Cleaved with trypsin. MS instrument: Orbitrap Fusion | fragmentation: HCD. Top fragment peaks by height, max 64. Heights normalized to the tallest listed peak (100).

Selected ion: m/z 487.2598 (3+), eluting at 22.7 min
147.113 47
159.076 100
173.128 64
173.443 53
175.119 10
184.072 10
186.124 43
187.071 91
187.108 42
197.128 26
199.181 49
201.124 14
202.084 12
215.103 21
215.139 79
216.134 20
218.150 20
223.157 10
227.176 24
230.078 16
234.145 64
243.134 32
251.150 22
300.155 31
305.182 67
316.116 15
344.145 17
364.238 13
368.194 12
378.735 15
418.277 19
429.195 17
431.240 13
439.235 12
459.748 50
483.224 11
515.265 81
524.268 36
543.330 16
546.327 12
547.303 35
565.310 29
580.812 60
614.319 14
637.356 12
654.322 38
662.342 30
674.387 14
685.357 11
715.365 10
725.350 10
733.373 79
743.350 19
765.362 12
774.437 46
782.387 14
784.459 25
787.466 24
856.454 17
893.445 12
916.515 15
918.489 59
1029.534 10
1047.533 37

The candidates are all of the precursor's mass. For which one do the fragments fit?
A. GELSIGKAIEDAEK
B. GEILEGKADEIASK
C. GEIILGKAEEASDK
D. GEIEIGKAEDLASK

Pick B, GEILEGKADEIASK. Counting the matched b and y ions gives 5 for A, 15 for B, 7 for C and 13 for D.

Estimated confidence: near certain
Assignments: 147.113 y1+ | 159.076 a2+ | 186.124 int GK | 187.071 b2+ | 199.181 int IL-CO | 201.124 y4-NH3++ | 215.139 int EI-CO | 216.134 y2-H2O+ | 227.176 int IL | 234.145 y2+ | 243.134 int EI | 300.155 b3+ | 305.182 y3+ | 316.116 int ADE | 429.195 int ADEI | 431.240 y8++ | 459.748 y9++ | 515.265 y10-H2O++ | 524.268 y10++ | 547.303 y5+ | 580.812 y11++ | 637.356 y12++ | 662.342 y6+ | 715.365 y7-H2O+ | 733.373 y7+ | 918.489 y9+ | 1047.533 y10+